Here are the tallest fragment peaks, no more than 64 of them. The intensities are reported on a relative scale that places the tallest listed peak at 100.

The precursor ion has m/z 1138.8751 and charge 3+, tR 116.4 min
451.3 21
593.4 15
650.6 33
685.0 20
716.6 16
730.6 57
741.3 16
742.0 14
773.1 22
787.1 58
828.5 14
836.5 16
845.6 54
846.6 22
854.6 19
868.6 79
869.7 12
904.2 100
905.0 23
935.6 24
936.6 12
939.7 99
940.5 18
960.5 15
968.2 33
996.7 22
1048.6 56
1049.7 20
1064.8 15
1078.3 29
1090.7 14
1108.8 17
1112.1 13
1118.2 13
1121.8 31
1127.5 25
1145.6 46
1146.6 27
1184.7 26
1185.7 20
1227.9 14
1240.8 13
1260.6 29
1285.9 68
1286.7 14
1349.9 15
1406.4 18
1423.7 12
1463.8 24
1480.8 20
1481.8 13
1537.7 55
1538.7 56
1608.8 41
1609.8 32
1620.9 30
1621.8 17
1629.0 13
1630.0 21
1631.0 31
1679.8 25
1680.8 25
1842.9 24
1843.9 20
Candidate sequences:
#1 [TMTpro]-SGAGVC[Carbamidomethyl]VLHNC[Carbamidomethyl]IYAAGGYDGQDQLNSVER, 99%
Modified residues: a TMTpro tag on the N-terminus, carbamidomethylation on C6 and carbamidomethylation on C11 | Formula: C137[13C]7H225N41[15N]2O49S2 | Share of listed intensity explained: 74% | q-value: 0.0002 | Taxon: Homo sapiens | Measured neutral mass: 3413.603 Da
Marked peaks:
451.3 21 n/a
593.4 15 b9++
650.6 33 b10++
685.0 20 n/a
716.6 16 n/a
730.6 57 b11++
741.3 16 n/a
742.0 14 n/a
773.1 22 n/a
787.1 58 b12++
828.5 14 y7-NH3
836.5 16 b6
845.6 54 y7
846.6 22 y7 M+1
854.6 19 n/a
868.6 79 b13++
869.7 12 n/a
904.2 100 b14++
905.0 23 n/a
935.6 24 b7
936.6 12 b7 M+1
939.7 99 b15++
940.5 18 n/a
960.5 15 y8
968.2 33 b16++
996.7 22 b17++
1048.6 56 b8
1049.7 20 b8 M+1
1064.8 15 n/a
1078.3 29 b18++
1090.7 14 n/a
1108.8 17 n/a
1112.1 13 n/a
1118.2 13 n/a
1121.8 31 n/a
1127.5 25 y10-H2O
1145.6 46 y10
1146.6 27 y10 M+1
1184.7 26 n/a
1185.7 20 n/a
1227.9 14 n/a
1240.8 13 y22++
1260.6 29 y11
1285.9 68 b22++
1286.7 14 n/a
1349.9 15 b23++
1406.4 18 b24++
1423.7 12 y12
1463.8 24 n/a
1480.8 20 y13
1481.8 13 y13 M+1
1537.7 55 y14
1538.7 56 y14 M+1
1608.8 41 y15
1609.8 32 y15 M+1
1620.9 30 b28++
1621.8 17 n/a
1629.0 13 n/a
1630.0 21 n/a
1631.0 31 n/a
1679.8 25 y16
1680.8 25 y16 M+1
1842.9 24 y17
1843.9 20 y17 M+1

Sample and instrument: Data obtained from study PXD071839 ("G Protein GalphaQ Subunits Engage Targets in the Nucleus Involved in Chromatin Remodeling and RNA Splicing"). Sampled organism(s): Homo sapiens. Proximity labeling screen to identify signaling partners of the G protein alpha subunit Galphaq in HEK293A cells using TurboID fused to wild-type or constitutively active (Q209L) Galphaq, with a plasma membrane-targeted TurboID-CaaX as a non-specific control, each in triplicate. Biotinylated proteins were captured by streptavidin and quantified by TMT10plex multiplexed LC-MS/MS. Sample details: strain: HEK293A; material: cells; extract: streptavidin pulldown of biotinylated proteins; multiplexed conditions: Galphaq(Q209L)-TurboID, Galphaq(wild type)-TurboID, TurboID-CaaX control. Digested with trypsin. Instrument and fragmentation method: Orbitrap Fusion, CID. Fragment tolerance: 0.5 m/z.